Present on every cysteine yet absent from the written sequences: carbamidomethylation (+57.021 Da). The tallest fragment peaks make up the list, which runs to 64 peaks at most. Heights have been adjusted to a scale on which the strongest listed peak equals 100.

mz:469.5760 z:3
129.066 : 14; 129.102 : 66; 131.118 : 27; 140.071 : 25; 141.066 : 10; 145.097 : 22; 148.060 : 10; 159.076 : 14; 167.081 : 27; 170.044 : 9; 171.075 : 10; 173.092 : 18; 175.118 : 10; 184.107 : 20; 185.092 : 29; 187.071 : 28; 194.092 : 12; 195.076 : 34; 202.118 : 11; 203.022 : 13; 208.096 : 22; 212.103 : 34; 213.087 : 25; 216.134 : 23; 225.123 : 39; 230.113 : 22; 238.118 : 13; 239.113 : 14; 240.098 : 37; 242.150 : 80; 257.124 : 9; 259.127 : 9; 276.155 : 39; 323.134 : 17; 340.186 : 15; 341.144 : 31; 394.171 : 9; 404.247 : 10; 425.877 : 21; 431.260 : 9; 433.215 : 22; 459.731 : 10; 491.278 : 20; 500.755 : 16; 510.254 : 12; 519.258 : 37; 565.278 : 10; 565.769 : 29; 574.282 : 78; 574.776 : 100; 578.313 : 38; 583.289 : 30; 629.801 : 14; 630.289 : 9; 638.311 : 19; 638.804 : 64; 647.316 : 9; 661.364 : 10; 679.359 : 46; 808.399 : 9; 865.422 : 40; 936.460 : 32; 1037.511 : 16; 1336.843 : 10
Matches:
1. LQQTAGETSSKKE (confidence 99%)
Modified residues: none
Precursor error: +0.9 ppm
Share of listed intensity explained: 63%
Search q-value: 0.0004
Protein match: Endoplasmic reticulum transmembrane protein (MGAL_10B048611, A0A8B6F1A7)
Organism: Mytilus galloprovincialis
Peak labels:
mz,ion
129.066,internal AG
145.097,internal TA-CO
148.060,y1+
159.076,internal GE-CO
173.092,internal TA
187.071,internal GE
202.118,internal QT-CO
212.103,internal QT-H2O
216.134,internal SK
225.123,b2-NH3+
230.113,internal QT
242.150,b2+
257.124,internal QQ
259.127,y2-NH3+
276.155,y2+
340.186,y6++
404.247,y3+
431.260,internal SSKK
433.215,y8++
459.731,y9-H2O++
491.278,y4+
510.254,y10-H2O++
519.258,y10++
574.282,y11-H2O++
574.776,y11-NH3++
578.313,y5+
583.289,y11++
638.311,y12-H2O++
638.804,y12-NH3++
647.316,y12++
679.359,y6+
808.399,y7+
865.422,y8+
936.460,y9+
1037.511,y10+

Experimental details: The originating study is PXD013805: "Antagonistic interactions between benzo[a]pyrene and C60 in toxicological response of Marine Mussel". Sample species: Mytilus galloprovincialis. Sample conditions: material: digestive gland. Proteins were proteolysed with trypsin. Spectra from LTQ Orbitrap Velos.